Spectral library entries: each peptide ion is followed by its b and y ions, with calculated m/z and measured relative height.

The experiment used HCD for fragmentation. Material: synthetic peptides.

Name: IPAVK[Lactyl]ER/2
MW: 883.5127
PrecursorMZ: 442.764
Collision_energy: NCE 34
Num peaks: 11
175.1190 187 y1+
211.1441 49 b2+
282.1812 17 b3+
302.1767 15 y4++
304.1616 54 y2+
337.6952 8 y5++
386.2216 691 y6++
504.2776 245 y3+
603.3461 575 y4+
674.3832 999 y5+
771.4359 565 y6+

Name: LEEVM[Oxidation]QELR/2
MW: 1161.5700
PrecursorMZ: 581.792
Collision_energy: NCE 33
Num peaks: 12
175.1190 634 y1+
243.1339 999 b2+
288.2030 474 y2+
346.6734 117 y5++
372.1765 317 b3+
396.2076 75 y6++
417.2456 163 y3+
545.3042 355 y4+
692.3396 673 y5+
791.4080 464 y6+
920.4506 945 y7+
1049.4932 287 y8+

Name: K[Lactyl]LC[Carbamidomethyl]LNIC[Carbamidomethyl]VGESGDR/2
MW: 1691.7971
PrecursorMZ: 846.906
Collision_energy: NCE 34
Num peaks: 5
175.1190 999 y1+
314.2074 474 b2+
434.1994 300 y4+
620.2634 360 y6+
719.3318 151 y7+

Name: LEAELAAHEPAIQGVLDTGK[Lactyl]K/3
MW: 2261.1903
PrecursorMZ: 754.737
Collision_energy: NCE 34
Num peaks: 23
147.1128 317 y1+
243.1339 824 b2+
314.1711 403 b3+
347.2289 226 y2+
404.2504 302 y3+
443.2137 158 b4+
505.2980 699 y4+
566.7853 147 b11++
620.3250 583 y5+
698.3719 61 b7+
733.4091 792 y6+
832.4775 189 y7+
835.4308 204 b8+
889.4989 999 y8+
910.4993 83 y17++
964.4734 543 b9+
1010.5391 246 y19++
1017.5575 383 y9+
1061.5262 136 b10+
1130.6416 96 y10+
1132.5634 902 b11+
1245.6473 334 b12+
1298.7314 591 y12+

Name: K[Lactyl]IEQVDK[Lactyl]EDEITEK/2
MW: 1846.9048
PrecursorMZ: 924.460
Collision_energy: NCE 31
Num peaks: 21
147.1128 517 y1+
276.1554 198 y2+
314.2074 731 b2+
377.2031 859 y3+
443.2500 419 b3+
490.2871 211 y4+
493.2637 72 b7++
571.3086 398 b4+
619.3297 242 y5+
670.3770 298 b5+
734.3567 221 y6+
851.4069 93 b13++
863.3993 221 y7+
1063.5154 289 y8+
1178.5424 999 y9+
1229.5896 90 b9+
1277.6107 512 y10+
1358.6322 147 b10+
1405.6693 515 y11+
1534.7119 521 y12+
1647.7959 148 y13+

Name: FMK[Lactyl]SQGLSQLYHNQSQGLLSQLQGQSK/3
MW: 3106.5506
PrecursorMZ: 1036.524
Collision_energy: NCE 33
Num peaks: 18
147.1128 189 y1+
234.1448 382 y2+
279.1162 259 b2+
419.2249 962 y4+
479.2323 999 b3+
547.2834 520 y5+
566.2643 156 b4+
660.3675 390 y6+
788.4261 252 y7+
875.4581 679 y8+
876.9530 286 y16++
988.5422 510 y9+
1015.0267 190 y18++
1122.5720 226 y20++
1158.6477 477 y11+
1207.6248 277 y22++
1315.1700 241 y24++
1373.7383 150 y13+

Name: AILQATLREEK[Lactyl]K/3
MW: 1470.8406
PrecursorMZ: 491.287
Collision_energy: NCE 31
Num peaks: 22
147.1128 389 y1+
185.1284 344 b2+
298.2125 20 b3+
303.1607 8 y4++
347.2289 105 y2+
437.7533 34 y6++
476.2715 33 y3+
488.2771 24 y7++
523.7957 294 y8++
587.8250 247 y9++
598.3559 4 b6+
605.3141 39 y4+
644.3670 999 y10++
663.3748 9 b11++
700.9090 62 y11++
711.4399 6 b7+
761.4152 27 y5+
867.5411 4 b8+
874.4993 33 y6+
975.5469 71 y7+
1046.5841 213 y8+
1174.6426 21 y9+

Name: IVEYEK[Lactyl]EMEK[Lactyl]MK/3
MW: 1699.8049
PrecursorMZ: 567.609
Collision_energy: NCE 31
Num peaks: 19
147.1128 909 y1+
213.1598 556 b2+
278.1533 291 y2+
304.1596 152 y4++
342.2024 517 b3+
417.7158 31 b6++
478.2694 751 y3+
505.2657 196 b4+
598.7805 44 y8++
607.3120 999 y4+
612.2786 46 b9++
634.3083 194 b5+
738.3525 901 y5+
834.4244 188 b6+
867.3951 824 y6+
963.4670 158 b7+
1067.5111 69 y7+
1196.5537 113 y8+
1223.5500 90 b9+

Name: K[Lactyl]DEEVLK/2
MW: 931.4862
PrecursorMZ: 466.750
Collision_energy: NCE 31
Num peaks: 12
147.1128 999 y1+
260.1969 541 y2+
316.1503 215 b2+
337.1556 44 b5++
359.2653 185 y3+
445.1929 99 b3+
488.3079 62 y4+
574.2355 180 b4+
617.3505 223 y5+
673.3039 112 b5+
732.3774 708 y6+
786.3880 65 b6+

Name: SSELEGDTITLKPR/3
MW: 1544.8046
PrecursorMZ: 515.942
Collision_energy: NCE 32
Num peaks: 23
175.0713 353 b2+
175.1190 999 y1+
272.1717 464 y2+
304.1139 343 b3+
307.7029 104 y5++
364.2449 184 y6++
400.2667 252 y3+
414.7687 258 y7++
417.1980 72 b4+
472.2822 89 y8++
500.7929 546 y9++
513.3508 185 y4+
565.3142 425 y10++
603.2620 13 b6+
614.3984 696 y5+
621.8563 459 y11++
686.3776 73 y12++
727.4825 137 y6+
729.8936 10 y13++
828.5302 69 y7+
943.5571 72 y8+
1000.5786 187 y9+
1129.6212 20 y10+

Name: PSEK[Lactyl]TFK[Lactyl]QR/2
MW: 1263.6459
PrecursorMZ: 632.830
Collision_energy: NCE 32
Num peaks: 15
175.1190 604 y1+
185.0921 196 b2+
303.1775 116 y2+
314.1347 86 b3+
476.2665 55 y6++
503.2936 727 y3+
514.2507 152 b4+
584.3038 40 y8++
615.2985 999 b5+
650.3621 192 y4+
751.4097 438 y5+
951.5258 196 y6+
1080.5684 320 y7+
1090.5415 15 b8+
1167.6005 338 y8+

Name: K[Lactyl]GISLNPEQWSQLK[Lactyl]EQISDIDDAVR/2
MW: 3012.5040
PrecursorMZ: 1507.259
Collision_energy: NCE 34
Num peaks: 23
175.1190 556 y1+
258.1448 628 b2+
274.1874 108 y2+
345.2245 993 y3+
371.2289 999 b3+
458.2609 265 b4+
460.2514 772 y4+
571.3450 119 b5+
575.2784 385 y5+
685.3879 236 b6+
688.3624 832 y6+
803.3893 261 y7+
890.4214 904 y8+
911.4833 59 b8+
1003.5055 391 y9+
1039.5419 97 b9+
1131.5641 325 y10+
1260.6067 419 y11+
1460.7228 364 y12+
1573.8068 202 y13+
1701.8654 55 y14+
1788.8973 284 y15+
1974.9767 91 y16+

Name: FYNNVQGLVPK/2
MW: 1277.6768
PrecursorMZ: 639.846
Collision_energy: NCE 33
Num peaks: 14
147.1128 142 y1+
244.1656 999 y2+
311.1390 162 b2+
343.2340 168 y3+
425.1819 76 b3+
456.3181 17 y4+
513.3395 144 y5+
539.2249 36 b4+
638.2933 58 b5+
641.3981 202 y6+
740.4665 121 y7+
854.5094 120 y8+
968.5524 313 y9+
1131.6157 54 y10+

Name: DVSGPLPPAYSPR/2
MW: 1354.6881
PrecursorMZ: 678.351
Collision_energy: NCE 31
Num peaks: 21
175.1190 336 y1+
215.1026 302 b2+
272.1717 195 y2+
345.6821 28 y6++
359.1561 17 b4+
359.2037 64 y3+
394.2085 770 y7++
456.2089 31 b5+
499.2769 54 y9++
522.2671 53 y4+
569.2930 50 b6+
571.3036 19 y11++
593.3042 95 y5+
620.8379 17 y12++
690.3569 155 y6+
763.3985 31 b8+
787.4097 999 y7+
900.4938 42 y8+
997.5466 114 y9+
1054.5680 73 y10+
1141.6000 106 y11+